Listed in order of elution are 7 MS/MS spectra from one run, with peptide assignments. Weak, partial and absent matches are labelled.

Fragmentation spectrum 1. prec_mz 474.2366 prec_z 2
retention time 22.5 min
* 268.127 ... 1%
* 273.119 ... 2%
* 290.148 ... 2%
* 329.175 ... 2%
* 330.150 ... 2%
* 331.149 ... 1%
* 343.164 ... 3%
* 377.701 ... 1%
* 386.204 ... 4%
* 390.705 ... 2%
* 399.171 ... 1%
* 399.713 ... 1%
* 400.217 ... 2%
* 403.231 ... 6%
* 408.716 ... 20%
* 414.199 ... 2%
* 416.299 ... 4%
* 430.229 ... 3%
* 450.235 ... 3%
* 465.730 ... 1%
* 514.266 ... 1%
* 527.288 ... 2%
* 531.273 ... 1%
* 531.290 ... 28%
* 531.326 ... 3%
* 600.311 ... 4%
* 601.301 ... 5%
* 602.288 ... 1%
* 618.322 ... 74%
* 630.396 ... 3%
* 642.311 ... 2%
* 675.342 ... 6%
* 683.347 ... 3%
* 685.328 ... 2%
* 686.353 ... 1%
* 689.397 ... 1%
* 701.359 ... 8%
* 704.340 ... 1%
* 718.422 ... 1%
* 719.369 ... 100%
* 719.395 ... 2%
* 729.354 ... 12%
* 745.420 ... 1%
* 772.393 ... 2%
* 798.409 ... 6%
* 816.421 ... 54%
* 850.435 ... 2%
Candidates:
1. MPTSGALDR (0.99)
Observed mass: 946.459 Da
Fragment annotation: y2 290.148; y3 403.231; y5 531.290; y6 618.322; y7 719.369; y8 816.421; y8(2+) 408.716; b3 330.150; y2-NH3 273.119; y3-NH3 386.204; y5-NH3 514.266; y6-H2O 600.311; y6-NH3 601.301; y7-H2O 701.359; y8-H2O 798.409; y8-H2O(2+) 399.713; b4-H2O 399.171; int. PTSG 343.164; int. PTSGA 414.199

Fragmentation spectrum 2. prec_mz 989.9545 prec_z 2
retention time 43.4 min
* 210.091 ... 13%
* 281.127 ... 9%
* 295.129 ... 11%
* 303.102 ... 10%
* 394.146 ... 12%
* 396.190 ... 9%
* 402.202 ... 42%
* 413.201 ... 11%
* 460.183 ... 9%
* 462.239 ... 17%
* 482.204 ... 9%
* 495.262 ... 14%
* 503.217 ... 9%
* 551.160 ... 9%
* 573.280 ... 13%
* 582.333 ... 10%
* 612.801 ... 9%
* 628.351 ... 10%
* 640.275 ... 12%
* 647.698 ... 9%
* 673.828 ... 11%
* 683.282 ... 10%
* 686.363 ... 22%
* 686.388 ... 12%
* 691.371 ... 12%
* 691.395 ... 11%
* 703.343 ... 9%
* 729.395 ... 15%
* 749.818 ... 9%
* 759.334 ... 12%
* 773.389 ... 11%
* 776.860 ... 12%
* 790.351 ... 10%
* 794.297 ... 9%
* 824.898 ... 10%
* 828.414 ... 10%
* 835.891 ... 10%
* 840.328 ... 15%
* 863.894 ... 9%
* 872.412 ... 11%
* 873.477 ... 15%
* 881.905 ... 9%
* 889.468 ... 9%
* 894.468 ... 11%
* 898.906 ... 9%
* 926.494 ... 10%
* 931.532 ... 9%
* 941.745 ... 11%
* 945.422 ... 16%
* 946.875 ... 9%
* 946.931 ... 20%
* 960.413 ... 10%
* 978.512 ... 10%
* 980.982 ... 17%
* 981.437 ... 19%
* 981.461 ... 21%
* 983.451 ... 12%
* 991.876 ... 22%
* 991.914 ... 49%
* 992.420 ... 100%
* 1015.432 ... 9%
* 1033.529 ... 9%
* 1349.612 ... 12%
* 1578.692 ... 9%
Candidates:
1. C(+71.04)REILSVDC(+71.04)STNNPSQA (0.85)
Observed mass: 1977.894 Da
Fragment annotation: b4 573.280; b5 686.363; b6 773.389; b11 1349.612; b16(2+) 945.422; precursor-NH3(2+) 981.437

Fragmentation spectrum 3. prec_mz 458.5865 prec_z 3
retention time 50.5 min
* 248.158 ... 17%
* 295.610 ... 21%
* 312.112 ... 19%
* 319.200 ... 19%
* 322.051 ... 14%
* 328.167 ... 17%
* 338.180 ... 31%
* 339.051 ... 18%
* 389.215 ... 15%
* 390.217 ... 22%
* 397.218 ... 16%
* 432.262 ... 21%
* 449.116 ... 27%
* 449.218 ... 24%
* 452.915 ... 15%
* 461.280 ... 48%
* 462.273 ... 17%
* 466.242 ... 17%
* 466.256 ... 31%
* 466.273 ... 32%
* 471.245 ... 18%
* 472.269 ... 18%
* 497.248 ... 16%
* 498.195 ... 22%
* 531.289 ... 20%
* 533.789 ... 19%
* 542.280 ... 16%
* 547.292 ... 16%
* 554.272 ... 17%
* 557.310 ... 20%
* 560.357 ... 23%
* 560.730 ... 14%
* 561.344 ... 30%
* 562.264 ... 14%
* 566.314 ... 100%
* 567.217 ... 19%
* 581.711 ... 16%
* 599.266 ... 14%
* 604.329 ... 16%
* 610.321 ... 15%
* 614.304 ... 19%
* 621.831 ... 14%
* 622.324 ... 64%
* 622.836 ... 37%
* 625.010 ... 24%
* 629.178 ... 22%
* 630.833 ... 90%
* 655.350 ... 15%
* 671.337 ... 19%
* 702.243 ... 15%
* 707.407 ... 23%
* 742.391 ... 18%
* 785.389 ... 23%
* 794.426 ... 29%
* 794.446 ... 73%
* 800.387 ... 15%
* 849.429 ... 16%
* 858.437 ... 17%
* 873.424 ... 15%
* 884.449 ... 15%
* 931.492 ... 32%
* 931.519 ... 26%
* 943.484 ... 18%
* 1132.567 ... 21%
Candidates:
1. LESLHSFVAAATK (0.99)
Observed mass: 1372.738 Da
Fragment annotation: y2 248.158; y3 319.200; y5 461.280; y7 707.407; y8 794.446; y9 931.492; y9(2+) 466.256; y11(2+) 566.314; y12(2+) 630.833; y8-NH3(2+) 389.215; y11-H2O(2+) 557.310; y12-H2O(2+) 621.831; y12-NH3(2+) 622.324; precursor-NH3(3+) 452.915

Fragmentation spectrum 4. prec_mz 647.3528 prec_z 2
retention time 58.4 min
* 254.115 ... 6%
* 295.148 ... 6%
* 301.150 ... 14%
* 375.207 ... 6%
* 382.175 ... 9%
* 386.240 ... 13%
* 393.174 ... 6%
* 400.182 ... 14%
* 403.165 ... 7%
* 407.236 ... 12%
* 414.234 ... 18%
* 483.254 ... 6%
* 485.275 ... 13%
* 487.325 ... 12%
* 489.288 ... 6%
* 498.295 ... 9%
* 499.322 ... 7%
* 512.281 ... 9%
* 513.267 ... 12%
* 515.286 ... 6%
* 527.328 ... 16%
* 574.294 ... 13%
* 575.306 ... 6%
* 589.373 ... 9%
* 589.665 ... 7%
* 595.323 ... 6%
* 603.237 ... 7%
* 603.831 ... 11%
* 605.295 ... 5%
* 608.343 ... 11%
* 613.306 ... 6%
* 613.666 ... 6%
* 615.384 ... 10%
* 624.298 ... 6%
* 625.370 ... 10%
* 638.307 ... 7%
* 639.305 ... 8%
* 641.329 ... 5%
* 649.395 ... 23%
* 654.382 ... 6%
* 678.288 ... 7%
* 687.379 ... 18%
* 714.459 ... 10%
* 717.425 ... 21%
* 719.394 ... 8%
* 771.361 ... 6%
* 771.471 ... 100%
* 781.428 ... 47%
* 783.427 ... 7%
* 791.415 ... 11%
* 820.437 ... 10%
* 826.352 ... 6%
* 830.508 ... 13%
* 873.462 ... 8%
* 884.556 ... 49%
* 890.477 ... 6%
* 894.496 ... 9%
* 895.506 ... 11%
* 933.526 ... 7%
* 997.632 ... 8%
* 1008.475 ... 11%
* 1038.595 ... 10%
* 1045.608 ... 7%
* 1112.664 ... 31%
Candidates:
1. SPSQIGAFVLM(+15.99)K (0.65)
Observed mass: 1292.691 Da
Fragment annotation: y3 407.236; y7 781.428; y11(2+) 603.831; b4 400.182; b5 513.267; b7 641.329; y5-CH4SO 589.373; y7-CH4SO 717.425; y8-CH4SO 830.508; y10-CH4SO 1045.608; y11-NH3(2+) 595.323; b3-H2O 254.115; b4-H2O 382.175; b7-NH3 624.298; b8-NH3 771.361; a5 485.275

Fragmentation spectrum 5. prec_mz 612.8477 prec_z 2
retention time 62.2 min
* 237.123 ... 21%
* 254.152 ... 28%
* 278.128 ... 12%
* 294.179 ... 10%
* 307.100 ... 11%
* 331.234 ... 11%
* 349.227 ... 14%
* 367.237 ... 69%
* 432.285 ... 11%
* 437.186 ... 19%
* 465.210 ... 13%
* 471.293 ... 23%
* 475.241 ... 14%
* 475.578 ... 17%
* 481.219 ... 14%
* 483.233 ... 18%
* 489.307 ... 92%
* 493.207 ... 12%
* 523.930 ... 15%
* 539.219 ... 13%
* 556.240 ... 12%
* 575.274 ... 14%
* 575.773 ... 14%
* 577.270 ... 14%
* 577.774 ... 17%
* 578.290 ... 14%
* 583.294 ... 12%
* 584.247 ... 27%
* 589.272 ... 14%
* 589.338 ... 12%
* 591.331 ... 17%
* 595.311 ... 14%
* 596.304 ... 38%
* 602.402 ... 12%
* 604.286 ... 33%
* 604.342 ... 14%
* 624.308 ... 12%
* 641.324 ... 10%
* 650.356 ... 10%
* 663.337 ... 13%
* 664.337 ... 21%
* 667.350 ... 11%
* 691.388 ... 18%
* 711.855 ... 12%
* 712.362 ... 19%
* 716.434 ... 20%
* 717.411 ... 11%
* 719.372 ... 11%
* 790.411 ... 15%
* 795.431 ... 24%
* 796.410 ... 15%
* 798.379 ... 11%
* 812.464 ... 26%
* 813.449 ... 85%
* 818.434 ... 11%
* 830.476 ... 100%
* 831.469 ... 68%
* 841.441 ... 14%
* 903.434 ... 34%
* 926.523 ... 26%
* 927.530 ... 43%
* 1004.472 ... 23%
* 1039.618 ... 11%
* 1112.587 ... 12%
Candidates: no reliable match
Observed mass: 1223.681 Da

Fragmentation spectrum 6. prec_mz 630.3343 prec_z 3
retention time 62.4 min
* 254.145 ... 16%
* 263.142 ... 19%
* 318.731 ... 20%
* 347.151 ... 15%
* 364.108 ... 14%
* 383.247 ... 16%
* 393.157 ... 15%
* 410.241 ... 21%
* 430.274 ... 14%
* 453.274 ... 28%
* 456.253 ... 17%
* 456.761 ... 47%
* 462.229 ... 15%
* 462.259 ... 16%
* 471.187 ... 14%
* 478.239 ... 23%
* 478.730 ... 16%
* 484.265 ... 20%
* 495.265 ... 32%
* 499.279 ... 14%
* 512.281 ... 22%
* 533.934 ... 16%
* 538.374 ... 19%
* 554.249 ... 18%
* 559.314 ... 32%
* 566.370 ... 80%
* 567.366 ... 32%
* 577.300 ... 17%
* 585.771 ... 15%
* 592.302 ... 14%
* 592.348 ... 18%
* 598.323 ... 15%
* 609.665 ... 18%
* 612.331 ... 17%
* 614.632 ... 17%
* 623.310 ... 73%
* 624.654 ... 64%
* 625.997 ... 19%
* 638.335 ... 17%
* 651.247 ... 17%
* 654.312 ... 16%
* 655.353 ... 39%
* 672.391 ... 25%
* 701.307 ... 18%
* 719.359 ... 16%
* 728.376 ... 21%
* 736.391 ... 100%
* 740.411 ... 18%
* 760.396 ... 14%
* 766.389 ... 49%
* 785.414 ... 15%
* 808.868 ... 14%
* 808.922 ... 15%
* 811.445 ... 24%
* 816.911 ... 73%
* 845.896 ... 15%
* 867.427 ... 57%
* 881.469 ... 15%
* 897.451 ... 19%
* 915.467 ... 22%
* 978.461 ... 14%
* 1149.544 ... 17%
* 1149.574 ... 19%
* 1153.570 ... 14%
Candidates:
1. AGKPVIC(+71.04)AT(-18.01)QMLESM(+15.99)IK (0.90)
Observed mass: 1887.981 Da
Fragment annotation: y5 623.310; y6 736.391; y7 867.427; y10 1149.574; y14(2+) 816.911; b5 453.274; b6 566.370; b7 740.411; b8 811.445; b11 1153.570; b11(2+) 577.300; y6-CH4SO 672.391; y6-NH3 719.359; y8-NH3 978.461; a6 538.374; precursor-NH3(3+) 624.654; int. PVIC(+71.04)AT(-18.01) 638.335

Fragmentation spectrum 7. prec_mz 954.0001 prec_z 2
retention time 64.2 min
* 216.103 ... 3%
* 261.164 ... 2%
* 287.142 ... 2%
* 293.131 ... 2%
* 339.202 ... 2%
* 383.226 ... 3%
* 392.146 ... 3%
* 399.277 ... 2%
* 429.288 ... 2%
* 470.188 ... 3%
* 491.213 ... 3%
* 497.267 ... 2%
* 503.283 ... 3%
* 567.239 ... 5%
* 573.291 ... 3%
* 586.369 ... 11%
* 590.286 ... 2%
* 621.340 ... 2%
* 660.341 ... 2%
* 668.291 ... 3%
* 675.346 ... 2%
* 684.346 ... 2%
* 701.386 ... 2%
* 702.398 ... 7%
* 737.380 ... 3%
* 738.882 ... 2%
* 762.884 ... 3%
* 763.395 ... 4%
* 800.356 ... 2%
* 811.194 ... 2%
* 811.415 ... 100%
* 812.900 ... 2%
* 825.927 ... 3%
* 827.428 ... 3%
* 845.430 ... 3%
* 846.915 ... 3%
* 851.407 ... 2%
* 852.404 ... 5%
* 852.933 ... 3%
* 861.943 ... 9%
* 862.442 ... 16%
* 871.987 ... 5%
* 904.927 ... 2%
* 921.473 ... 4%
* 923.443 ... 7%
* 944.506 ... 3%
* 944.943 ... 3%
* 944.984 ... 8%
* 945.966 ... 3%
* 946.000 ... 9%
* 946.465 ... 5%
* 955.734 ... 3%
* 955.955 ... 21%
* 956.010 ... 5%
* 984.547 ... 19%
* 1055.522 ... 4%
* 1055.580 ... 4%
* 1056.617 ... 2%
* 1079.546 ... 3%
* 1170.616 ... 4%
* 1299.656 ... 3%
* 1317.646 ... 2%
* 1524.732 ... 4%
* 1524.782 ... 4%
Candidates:
1. LATPPQEDAPSVDIANIR (0.99)
Observed mass: 1905.986 Da
Fragment annotation: y5 586.369; y6 701.386; y9 984.547; y10 1055.580; y11 1170.616; y12 1299.656; y14 1524.782; y14(2+) 762.884; y15(2+) 811.415; y16(2+) 861.943; b4 383.226; b7 737.380; b8 852.404; b9 923.443; y16-H2O(2+) 852.933; precursor-H2O(2+) 944.984; int. PQED 470.188; int. PPQED 567.239; y16(2+) iso1 862.442

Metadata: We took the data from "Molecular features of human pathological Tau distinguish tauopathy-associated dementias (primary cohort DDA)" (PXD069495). The sample was prepared from Homo sapiens. Sample conditions: material: cerebral cortex; clinical group: Alzheimer disease; extract: sarkosyl-insoluble fraction. Digestion: trypsin. Instrument | timsTOF Pro.